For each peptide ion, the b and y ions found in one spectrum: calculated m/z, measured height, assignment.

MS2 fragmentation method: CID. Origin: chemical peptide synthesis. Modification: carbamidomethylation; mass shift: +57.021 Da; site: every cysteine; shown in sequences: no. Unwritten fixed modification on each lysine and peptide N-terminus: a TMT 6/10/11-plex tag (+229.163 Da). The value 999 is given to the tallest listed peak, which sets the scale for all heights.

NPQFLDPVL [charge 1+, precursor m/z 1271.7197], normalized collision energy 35
[944.504, 999] = b(6)
[1140.625, 130] = b(8)
[829.477, 110] = b(5)
[716.393, 80] = b(4)
[928.514, 70] = y(8)
[569.324, 30] = b(3)
[1041.557, 10] = b(7)

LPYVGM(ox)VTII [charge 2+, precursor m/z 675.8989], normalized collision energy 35
[343.254, 999] = b(1)
[603.370, 666] = b(3)
[1005.564, 666] = b(7)
[1008.543, 666] = y(9)
[1106.612, 666] = b(8)
[649.359, 333] = y(6)
[702.439, 333] = b(4)

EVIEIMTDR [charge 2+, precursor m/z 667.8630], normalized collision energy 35
[635.318, 999] = y(5)
[700.408, 589] = b(4)
[1160.607, 539] = b(8)
[813.492, 380] = b(5)
[976.513, 280] = y(8)
[359.213, 270] = b(1)
[944.532, 240] = b(6)
[458.281, 230] = b(2)
[877.445, 230] = y(7)
[571.365, 210] = b(3)
[764.361, 130] = y(6)
[1045.580, 70] = b(7)
[522.234, 60] = y(4)
[290.146, 20] = y(2)
[391.194, 20] = y(3)

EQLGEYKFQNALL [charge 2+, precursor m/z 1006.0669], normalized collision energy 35
[883.978, 999] = b(11)(2+)
[940.520, 929] = b(12)(2+)
[848.459, 689] = b(10)(2+)
[791.438, 230] = b(9)(2+)
[949.483, 170] = b(6)
[786.419, 160] = b(5)
[653.874, 110] = b(7)(2+)
[487.271, 90] = b(2)
[1411.778, 90] = y(10)
[1225.714, 80] = y(8)
[727.408, 70] = b(8)(2+)
[600.355, 60] = b(3)
[1062.651, 50] = y(7)
[359.213, 40] = b(1)
[1306.741, 40] = b(7)
[657.377, 30] = b(4)
[1453.809, 30] = b(8)
[1524.862, 30] = y(11)
[1652.921, 30] = y(12)
[826.964, 20] = y(12)(2+)
[1354.757, 20] = y(9)
[558.325, 10] = y(5)
[705.393, 10] = y(6)
[1581.868, 10] = b(9)

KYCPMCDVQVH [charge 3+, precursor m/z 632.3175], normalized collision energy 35
[820.904, 999] = b(9)(2+)
[870.438, 759] = b(10)(2+)
[707.340, 619] = b(7)(2+)
[757.330, 280] = y(6)
[569.811, 80] = b(5)(2+)
[455.765, 70] = b(3)(2+)
[482.272, 50] = y(4)
[649.827, 40] = b(6)(2+)
[255.145, 30] = y(2)
[587.428, 30] = b(1)
[597.299, 30] = y(5)
[504.291, 20] = b(4)(2+)
[573.230, 20] = y(9)(2+)
[750.491, 20] = b(2)
[985.423, 20] = y(8)
[375.749, 10] = b(2)(2+)
[910.522, 10] = b(3)

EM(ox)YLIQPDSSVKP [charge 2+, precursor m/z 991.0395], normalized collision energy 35
[958.541, 999] = y(7)
[933.508, 679] = b(12)(2+)
[895.480, 190] = b(5)
[746.461, 170] = y(5)
[1023.538, 110] = b(6)
[1086.599, 90] = y(8)
[1235.618, 80] = b(8)
[782.396, 70] = b(4)
[473.328, 50] = y(2)
[1199.683, 50] = y(9)
[861.488, 40] = y(6)
[659.429, 30] = y(4)
[669.312, 30] = b(3)
[359.213, 20] = b(1)
[572.397, 20] = y(3)
[811.937, 20] = y(12)(2+)
[1312.767, 20] = y(10)
[1508.750, 20] = b(11)
[1475.831, 10] = y(11)
[1622.866, 10] = y(12)

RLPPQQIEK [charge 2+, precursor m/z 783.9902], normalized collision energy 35
[1068.625, 999] = y(7)
[376.276, 430] = y(1)
[1191.705, 410] = b(8)
[386.271, 340] = b(1)
[1181.709, 320] = y(8)
[596.408, 250] = b(3)
[746.461, 190] = y(4)
[499.355, 160] = b(2)
[618.402, 160] = y(3)
[505.318, 150] = y(2)
[971.572, 130] = y(6)
[949.578, 100] = b(6)
[821.519, 90] = b(5)
[534.816, 80] = y(7)(2+)
[1062.662, 80] = b(7)
[693.461, 70] = b(4)
[874.520, 70] = y(5)
[531.835, 50] = b(7)(2+)
[475.293, 20] = b(6)(2+)
[486.290, 20] = y(6)(2+)
[591.358, 20] = y(8)(2+)

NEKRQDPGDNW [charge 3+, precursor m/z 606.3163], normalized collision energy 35
[615.354, 999] = b(6)(2+)
[588.241, 649] = y(5)
[473.256, 70] = b(2)
[831.327, 70] = y(7)
[672.847, 60] = y(9)(2+)
[749.904, 60] = b(9)(2+)
[830.514, 60] = b(3)
[493.811, 40] = b(4)(2+)
[806.926, 40] = b(10)(2+)
[557.840, 30] = b(5)(2+)
[319.140, 20] = y(2)
[344.213, 20] = b(1)
[491.188, 10] = y(4)

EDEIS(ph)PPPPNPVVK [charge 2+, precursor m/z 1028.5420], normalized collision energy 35
[979.614, 999] = y(7)
[785.508, 250] = y(5)
[1173.719, 220] = y(9)
[1174.523, 90] = b(8)
[474.240, 30] = b(2)
[671.465, 30] = y(4)
[882.561, 30] = y(6)
[1076.667, 30] = y(8)
[376.276, 20] = y(1)
[603.282, 20] = b(3)
[716.366, 20] = b(4)
[475.344, 10] = y(2)
[1077.470, 10] = b(7)
[1582.844, 10] = y(12)